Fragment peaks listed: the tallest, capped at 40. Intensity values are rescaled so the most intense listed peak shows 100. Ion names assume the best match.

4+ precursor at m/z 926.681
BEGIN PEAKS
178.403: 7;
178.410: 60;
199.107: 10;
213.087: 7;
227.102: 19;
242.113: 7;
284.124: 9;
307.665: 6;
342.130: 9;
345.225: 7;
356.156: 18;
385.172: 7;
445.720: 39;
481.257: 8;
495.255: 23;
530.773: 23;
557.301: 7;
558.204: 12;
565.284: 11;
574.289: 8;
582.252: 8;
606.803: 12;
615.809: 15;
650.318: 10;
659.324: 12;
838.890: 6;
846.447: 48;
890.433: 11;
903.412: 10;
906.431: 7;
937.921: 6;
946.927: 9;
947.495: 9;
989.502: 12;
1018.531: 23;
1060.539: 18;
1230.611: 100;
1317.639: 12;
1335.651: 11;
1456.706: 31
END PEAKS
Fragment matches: 1230.61 (y11), 846.45 (y7), 445.72 (b5(2+)), 1456.71 (y13), 495.26 (b6(2+)), 1018.53 (y9), 530.77 (b7(2+)), 227.10 (int(PE)), 1060.54 (b7), 356.16 (int(PGSN)), 615.81 (y11(2+)), 1317.64 (b10-H2O), 989.50 (b6), 606.80 (y11-H2O(2+)), 659.32 (b10-H2O(2+)), 558.20 (int(PEDES)), 890.43 (b5), 1335.65 (b10), 565.28 (b8-H2O(2+)), 199.11 (int(TP)), 903.41 (b14(2+)), 342.13 (int(PED)), 947.50 (y8), 284.12 (int(PDA)), 946.93 (b15(2+)), 582.25 (int(PGSNPE)), 574.29 (b8(2+)), 557.30 (b2), 345.23 (y3), 385.17 (int(PDAT)), 242.11 (int(SPG)), 906.43 (y17(2+)), 213.09 (int(PD)), 937.92 (b15-H2O(2+)), 307.67 (b3(2+)), 838.89 (b13(2+))
Peptide candidates:
1. [+304.2071]-DHGFEVASTSPEDESPGSNPEPDATPFQEGLR: almost certain
Theoretical neutral mass: 3702.6882 Da
Share of listed intensity explained: 87%
Cleavages seen: 16 of 31
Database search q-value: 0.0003
From protein: Caspase-9 (CASP9, P55211)
Position in protein: 293-324
Species: Homo sapiens
Precursor neutral mass: 3702.695 Da
Residues whose order the peaks leave open: D1-H2, F4-E5, T9-S10, P11-D13, P16-N19, P20-E21, P22-D23, P26-E29, G30-R32

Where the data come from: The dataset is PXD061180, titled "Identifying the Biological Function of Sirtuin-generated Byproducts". The sample originates from Homo sapiens. Sample details: strain: HCT116; material: cell lysate; extract: soluble fraction after 48-58 °C heat gradient; multiplexed treatments: water control, O-acetyl-ADP-ribose, ADP-ribose, nicotinamide, NAD, AMP (1 mM each). Digestion enzyme: trypsin. The mass spectrometer used was Orbitrap Fusion Lumos, with HCD as the fragmentation method.